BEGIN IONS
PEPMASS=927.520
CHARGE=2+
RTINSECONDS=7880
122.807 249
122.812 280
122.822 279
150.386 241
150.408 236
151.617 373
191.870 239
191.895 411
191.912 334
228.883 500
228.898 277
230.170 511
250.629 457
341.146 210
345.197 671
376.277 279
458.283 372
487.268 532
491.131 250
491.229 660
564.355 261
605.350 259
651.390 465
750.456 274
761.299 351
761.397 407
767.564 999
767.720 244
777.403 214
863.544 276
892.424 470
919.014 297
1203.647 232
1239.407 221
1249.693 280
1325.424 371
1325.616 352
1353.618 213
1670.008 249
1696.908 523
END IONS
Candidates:
#1 (+229.16)-DLFGDDVLVSSTK(+229.16) (confidence 0.99)
PTMs: a TMT 6/10/11-plex tag on the N-terminus and a TMT 6/10/11-plex tag on K13
Formula: C77[13C]8H138N16[15N]2O27
Explained intensity: 34%
Measured neutral mass: 1853.025 Da
Fragment annotation: {"230.170": "tag ion", "345.197": "b1", "376.277": "y1", "458.283": "b2", "564.355": "y3", "605.350": "b3", "651.390": "y4", "750.456": "y5", "777.403": "b5", "863.544": "y6", "892.424": "b6", "919.014": "prec-NH3 2+", "1203.647": "b9", "1249.693": "y10"}

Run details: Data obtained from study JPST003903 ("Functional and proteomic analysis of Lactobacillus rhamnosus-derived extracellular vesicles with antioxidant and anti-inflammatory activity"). The sample comes from Lacticaseibacillus rhamnosus. Experimental condition: strain: BS-Pro-8 (KCTC 15876BP); material: bacterial vesicles (extracellular vesicles and cell-derived vesicles, pooled); method: TMT 6-plex, nano-LC C18, Orbitrap Exploris 480; tmt channels: extracellular vesicles and cell-derived vesicles. Protein digestion was performed with trypsin. Note that fragmentation was by HCD.